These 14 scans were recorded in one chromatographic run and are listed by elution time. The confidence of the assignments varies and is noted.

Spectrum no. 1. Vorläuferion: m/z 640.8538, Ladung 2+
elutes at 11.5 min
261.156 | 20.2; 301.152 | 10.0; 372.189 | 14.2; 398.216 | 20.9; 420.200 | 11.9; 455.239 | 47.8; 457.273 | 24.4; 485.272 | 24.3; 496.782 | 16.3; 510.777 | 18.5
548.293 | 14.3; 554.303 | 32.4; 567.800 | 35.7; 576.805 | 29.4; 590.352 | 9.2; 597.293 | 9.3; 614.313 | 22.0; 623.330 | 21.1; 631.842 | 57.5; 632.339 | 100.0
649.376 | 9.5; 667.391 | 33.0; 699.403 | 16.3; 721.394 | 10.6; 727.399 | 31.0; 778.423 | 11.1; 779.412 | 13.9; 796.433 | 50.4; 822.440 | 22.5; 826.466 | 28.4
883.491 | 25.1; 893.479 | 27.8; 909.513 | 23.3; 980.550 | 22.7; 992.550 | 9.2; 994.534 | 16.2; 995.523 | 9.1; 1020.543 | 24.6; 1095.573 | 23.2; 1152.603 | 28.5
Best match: no reliable match

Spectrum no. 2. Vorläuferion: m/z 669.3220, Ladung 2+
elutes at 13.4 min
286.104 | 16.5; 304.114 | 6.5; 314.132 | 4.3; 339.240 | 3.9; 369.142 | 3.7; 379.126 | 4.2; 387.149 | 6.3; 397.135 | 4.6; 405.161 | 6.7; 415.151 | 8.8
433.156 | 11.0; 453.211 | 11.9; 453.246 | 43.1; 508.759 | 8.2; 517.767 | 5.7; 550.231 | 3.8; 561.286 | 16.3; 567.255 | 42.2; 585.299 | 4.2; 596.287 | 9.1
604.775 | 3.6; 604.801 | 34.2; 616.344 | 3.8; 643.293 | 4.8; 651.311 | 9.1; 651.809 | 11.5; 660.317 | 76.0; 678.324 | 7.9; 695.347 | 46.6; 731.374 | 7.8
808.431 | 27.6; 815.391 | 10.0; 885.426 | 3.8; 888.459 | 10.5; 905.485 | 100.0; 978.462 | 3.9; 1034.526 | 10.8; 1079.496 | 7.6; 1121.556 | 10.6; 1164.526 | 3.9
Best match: ESTDPLKNYDR, probability 75%
Fragment assignments:
int STD-H2O	286.104
int STD	304.114
int TDP	314.132
int PLK	339.240
a4	405.161
b4-H2O	415.151
b4	433.156
y3	453.211
y7 2+	453.246
y4-NH3	550.231
y9 2+	561.286
y4	567.255
y10-NH3 2+	596.287
y10 2+	604.801
int PLKNY	616.344
b6	643.293
precursor-H2O 2+	660.317
y5-NH3	678.324
y5	695.347
int PLKNYD	731.374
y6	808.431
b8	885.426
y7-NH3	888.459
y7	905.485
y9	1121.556

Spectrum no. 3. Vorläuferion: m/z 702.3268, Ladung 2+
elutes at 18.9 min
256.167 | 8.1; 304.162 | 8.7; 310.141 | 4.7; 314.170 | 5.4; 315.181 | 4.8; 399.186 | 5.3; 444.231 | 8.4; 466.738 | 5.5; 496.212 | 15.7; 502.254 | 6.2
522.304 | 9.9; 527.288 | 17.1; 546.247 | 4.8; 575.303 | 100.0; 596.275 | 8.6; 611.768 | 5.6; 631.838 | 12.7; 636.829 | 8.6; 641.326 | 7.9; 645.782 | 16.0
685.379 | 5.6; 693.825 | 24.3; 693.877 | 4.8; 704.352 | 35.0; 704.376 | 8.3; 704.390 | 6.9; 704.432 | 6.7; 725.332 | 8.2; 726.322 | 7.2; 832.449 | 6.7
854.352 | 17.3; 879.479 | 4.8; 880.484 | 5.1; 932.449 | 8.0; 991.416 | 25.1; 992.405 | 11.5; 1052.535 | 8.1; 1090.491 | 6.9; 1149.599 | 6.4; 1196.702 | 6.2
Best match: unknown

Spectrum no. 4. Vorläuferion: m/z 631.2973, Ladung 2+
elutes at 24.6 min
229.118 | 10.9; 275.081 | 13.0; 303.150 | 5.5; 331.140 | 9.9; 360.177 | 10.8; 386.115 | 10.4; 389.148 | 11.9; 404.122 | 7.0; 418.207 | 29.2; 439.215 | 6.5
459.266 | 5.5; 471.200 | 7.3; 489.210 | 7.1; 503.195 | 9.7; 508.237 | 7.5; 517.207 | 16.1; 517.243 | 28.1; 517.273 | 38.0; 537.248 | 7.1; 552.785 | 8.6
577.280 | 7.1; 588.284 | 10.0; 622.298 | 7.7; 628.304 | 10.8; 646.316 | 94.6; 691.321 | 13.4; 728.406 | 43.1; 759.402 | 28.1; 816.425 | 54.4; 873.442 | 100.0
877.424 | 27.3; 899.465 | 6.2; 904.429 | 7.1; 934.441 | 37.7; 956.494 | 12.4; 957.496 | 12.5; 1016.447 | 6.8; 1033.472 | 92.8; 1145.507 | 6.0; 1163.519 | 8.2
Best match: no reliable match

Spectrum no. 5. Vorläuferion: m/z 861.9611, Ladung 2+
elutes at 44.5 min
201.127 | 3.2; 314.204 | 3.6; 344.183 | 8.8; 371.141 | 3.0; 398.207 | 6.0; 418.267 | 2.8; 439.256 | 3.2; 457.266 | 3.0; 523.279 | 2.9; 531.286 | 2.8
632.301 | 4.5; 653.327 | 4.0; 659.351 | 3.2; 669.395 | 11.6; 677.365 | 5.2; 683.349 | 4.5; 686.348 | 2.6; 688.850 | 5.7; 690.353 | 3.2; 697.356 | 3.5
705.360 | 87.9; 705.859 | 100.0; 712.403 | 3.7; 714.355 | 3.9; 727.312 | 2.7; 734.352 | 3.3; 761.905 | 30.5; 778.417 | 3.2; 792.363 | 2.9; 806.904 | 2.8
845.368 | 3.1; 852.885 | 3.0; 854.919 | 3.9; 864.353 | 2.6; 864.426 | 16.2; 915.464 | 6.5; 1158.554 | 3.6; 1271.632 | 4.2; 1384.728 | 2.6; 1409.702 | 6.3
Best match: TVIPK(cam)DYATMQALSK, probability 35%
Fragment assignments:
b2	201.127
b3	314.204
int PK(cam)D	398.207
y4	418.267
int PK(cam)DYA	632.301
b11 2+	653.327
y6-H2O	659.351
y6	677.365
b12 2+	688.850
y12 2+	705.360
y12 2+ M+1	705.859
y13 2+	761.905
y7	778.417
y12	1409.702

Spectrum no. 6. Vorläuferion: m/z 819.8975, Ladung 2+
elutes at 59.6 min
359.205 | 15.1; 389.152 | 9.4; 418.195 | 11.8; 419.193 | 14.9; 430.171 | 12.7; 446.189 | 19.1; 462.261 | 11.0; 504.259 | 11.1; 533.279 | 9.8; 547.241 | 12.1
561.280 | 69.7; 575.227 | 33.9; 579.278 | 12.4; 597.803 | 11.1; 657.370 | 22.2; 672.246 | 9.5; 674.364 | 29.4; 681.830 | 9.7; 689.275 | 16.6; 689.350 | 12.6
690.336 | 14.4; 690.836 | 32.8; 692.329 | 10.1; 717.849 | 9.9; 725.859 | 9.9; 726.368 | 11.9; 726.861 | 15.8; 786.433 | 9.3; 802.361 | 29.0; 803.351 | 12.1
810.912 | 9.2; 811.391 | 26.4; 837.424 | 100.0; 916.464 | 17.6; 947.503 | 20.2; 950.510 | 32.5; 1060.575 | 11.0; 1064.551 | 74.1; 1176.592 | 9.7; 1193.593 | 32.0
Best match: GMAWENIYIGFGH(ox)K, probability 70%
Fragment assignments:
int WEN	430.171
b4	446.189
y4	504.259
y5	561.280
b5	575.227
b6-NH3	672.246
y6	674.364
y11-NH3 2+	681.830
b6	689.275
y11 2+	690.336
y12 2+	725.859
b7	802.361
y7	837.424
y8	950.510
y9	1064.551
y10	1193.593

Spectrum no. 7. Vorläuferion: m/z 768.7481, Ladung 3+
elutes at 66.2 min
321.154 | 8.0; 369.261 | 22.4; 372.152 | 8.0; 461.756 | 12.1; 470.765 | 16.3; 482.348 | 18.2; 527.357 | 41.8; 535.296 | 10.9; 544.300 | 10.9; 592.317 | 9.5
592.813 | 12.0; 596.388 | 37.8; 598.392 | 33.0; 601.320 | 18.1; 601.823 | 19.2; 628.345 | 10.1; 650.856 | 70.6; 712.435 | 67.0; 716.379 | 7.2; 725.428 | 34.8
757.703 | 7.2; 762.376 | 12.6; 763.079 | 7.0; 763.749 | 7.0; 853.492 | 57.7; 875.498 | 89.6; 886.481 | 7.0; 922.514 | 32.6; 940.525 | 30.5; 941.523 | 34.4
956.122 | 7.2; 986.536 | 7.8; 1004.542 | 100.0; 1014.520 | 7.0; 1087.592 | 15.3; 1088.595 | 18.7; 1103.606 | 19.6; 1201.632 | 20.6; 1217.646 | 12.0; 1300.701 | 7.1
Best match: KLLIN(-nh3)EQTYDVEYNAPAVIK, probability 20%; alternatively KLLINEQ(-nh3)TYDVEYNAPAVIK, probability 15%
Positional isomers that this scan does not fully resolve.
Fragment assignments (first sequence):
y5	527.357
y6	598.392
b10 2+	601.320
b10 2+ M+1	601.823
y7	712.435
precursor-NH3 3+	763.079
y8	875.498
y9-H2O	986.536
y9	1004.542
b18-NH3 2+	1014.520
y10	1103.606
b10	1201.632
b11	1300.701

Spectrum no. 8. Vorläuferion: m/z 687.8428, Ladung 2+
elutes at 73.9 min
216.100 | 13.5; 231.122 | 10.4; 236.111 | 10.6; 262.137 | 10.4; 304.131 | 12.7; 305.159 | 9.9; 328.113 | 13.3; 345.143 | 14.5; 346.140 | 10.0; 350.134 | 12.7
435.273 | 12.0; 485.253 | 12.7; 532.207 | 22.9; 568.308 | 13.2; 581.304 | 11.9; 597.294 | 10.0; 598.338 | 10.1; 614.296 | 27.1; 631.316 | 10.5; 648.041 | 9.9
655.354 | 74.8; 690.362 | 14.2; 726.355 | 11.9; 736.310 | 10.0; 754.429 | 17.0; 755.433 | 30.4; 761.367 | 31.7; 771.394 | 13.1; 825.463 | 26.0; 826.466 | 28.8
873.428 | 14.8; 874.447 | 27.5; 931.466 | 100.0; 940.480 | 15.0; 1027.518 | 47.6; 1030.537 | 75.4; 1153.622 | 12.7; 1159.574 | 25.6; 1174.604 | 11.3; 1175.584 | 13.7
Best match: no reliable match

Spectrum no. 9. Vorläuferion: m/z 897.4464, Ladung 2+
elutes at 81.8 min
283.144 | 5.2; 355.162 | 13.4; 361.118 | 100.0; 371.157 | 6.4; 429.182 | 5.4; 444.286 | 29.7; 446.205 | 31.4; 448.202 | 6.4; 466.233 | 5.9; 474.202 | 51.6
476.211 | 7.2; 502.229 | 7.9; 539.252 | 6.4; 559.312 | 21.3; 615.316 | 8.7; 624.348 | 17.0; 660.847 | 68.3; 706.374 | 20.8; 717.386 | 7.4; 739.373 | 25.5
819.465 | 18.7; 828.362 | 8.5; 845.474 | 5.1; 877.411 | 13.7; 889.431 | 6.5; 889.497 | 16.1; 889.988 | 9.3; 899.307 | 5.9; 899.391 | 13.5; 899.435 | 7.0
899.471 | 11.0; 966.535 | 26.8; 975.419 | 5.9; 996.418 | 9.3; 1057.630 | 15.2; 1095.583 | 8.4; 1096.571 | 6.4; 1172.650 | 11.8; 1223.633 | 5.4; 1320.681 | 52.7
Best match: not identified

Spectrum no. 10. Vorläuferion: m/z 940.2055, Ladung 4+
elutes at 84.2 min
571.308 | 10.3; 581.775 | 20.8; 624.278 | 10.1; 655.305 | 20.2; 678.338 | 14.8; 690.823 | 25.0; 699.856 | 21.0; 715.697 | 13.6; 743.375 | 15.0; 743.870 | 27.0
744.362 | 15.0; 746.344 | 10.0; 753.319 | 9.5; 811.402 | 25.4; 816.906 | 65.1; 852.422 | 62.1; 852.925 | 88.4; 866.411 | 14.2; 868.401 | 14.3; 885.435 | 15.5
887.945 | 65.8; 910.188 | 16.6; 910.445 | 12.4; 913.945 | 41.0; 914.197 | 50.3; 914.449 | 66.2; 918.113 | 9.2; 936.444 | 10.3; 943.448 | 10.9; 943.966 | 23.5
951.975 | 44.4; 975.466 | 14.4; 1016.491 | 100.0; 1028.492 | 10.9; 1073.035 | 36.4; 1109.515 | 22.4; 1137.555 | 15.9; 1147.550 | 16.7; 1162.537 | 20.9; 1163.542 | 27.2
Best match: not identified

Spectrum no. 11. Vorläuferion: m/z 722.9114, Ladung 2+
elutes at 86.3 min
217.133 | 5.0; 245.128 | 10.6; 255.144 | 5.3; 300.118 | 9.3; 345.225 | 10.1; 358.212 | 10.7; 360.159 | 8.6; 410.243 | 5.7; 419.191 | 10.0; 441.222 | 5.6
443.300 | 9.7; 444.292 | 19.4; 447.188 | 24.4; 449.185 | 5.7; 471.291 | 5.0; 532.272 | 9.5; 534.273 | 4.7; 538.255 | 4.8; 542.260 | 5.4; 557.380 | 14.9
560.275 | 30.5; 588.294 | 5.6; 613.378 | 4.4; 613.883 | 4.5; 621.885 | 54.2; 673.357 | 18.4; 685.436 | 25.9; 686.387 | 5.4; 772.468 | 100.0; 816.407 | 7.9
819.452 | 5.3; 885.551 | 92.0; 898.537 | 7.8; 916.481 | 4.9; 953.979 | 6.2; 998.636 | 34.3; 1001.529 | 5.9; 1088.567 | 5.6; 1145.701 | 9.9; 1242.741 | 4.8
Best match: unidentified

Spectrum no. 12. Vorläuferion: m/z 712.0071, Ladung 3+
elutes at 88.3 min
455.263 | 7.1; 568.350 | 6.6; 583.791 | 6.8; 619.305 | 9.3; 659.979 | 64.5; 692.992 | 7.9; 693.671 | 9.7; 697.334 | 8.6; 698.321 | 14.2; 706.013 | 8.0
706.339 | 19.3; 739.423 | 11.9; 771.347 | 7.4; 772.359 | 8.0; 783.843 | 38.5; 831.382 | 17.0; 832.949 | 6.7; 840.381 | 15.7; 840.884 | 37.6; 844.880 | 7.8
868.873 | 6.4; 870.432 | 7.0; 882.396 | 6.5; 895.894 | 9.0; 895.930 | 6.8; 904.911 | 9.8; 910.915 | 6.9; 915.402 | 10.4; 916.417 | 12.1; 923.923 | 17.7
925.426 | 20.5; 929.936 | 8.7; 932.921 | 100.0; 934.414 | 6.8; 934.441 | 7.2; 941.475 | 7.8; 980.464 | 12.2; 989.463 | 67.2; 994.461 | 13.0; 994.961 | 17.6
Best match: GVIGQIGDTISNAYNFVAEK and a calcium ion in place of two protons (+37.947 Da), position not fixed by the fragments, probability 35%
Fragment assignments:
b5	455.263
b6	568.350
y11-H2O 2+	619.305
y18 3+	659.979
precursor-H2O 3+	706.013
precursor-NH3 3+	706.339
y14 2+	783.843
y15-H2O 2+	831.382
y15 2+	840.381
y7	870.432
y16-NH3 2+	895.894
y17-H2O 2+	923.923
y17 2+	932.921
y8	941.475
y18-H2O 2+	980.464
y18 2+	989.463

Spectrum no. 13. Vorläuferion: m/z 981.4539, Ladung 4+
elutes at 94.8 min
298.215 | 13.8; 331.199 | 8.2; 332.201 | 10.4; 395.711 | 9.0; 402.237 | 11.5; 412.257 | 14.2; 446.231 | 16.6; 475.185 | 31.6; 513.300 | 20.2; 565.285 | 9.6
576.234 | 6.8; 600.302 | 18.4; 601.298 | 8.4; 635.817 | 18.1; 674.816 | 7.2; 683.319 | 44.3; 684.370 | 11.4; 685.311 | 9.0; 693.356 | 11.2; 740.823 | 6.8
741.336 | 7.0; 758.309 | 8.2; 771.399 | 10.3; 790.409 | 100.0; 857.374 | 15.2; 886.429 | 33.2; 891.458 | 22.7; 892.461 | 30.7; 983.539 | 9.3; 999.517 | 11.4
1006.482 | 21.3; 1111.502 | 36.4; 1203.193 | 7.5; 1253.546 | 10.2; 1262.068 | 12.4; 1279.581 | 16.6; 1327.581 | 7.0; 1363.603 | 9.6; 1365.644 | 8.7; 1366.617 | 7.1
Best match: ALINTGNNDVEAAMNWVFEHQSDPDFDTPYQAPSK via the M+1 peak, probability 75%; alternatively ALINTGNNDVEAAMN(deam)WVFEHQSDPDFDTPYQAPSK, probability 5%; alternatively ALINTGNN(deam)DVEAAMNWVFEHQSDPDFDTPYQAPSK, probability 5%
The 1 Da shift has two readings: isotope or deamidation.
Fragment assignments (first sequence):
b3	298.215
y3	331.199
y7 2+	395.711
y4	402.237
b4	412.257
y8 2+	446.231
int DPDF	475.185
b5	513.300
int PDFDT	576.234
y12-NH3 2+	674.816
y12 2+	683.319
b7	684.370
y6	693.356
y13 2+	740.823
y7	790.409
y8	891.458
y8 M+1	892.461
y9	1006.482
b24 2+	1327.581
y12	1365.644

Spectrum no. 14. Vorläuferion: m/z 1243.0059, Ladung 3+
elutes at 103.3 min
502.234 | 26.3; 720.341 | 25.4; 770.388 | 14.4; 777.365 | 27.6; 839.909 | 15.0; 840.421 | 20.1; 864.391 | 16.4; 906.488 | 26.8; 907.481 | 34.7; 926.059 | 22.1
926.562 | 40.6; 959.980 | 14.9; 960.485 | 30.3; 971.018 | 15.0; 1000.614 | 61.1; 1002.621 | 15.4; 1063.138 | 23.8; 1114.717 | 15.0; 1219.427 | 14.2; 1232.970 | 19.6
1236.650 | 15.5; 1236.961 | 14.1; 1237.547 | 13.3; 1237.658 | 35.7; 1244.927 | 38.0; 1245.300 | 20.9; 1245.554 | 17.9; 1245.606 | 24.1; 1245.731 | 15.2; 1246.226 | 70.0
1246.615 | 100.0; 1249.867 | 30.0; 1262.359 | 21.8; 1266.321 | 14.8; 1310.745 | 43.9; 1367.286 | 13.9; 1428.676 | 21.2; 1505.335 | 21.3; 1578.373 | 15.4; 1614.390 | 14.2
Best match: EAAVMAFGSMLEGPDVASIKPIAE(me)QAVPFLLELLR, probability 25%; alternatively EAAVMAFGSMLEGPDVASIK(me)PIAEQAVPFLLELLR, probability 10%
Positional isomers that this scan does not fully resolve.
Fragment assignments (first sequence):
b5	502.234
b7	720.341
b8	777.365
b9	864.391
y16 2+	926.059
y16 2+ M+1	926.562
y8	1000.614
b12	1237.547
y23 2+	1245.731

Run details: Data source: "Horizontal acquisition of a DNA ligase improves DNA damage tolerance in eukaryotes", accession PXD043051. Sample source (organism): Adineta vaga. Recorded for this sample: material: whole animal soluble protein extract. The peptides come from proteins digested with trypsin. Acquisition instrument: timsTOF Pro.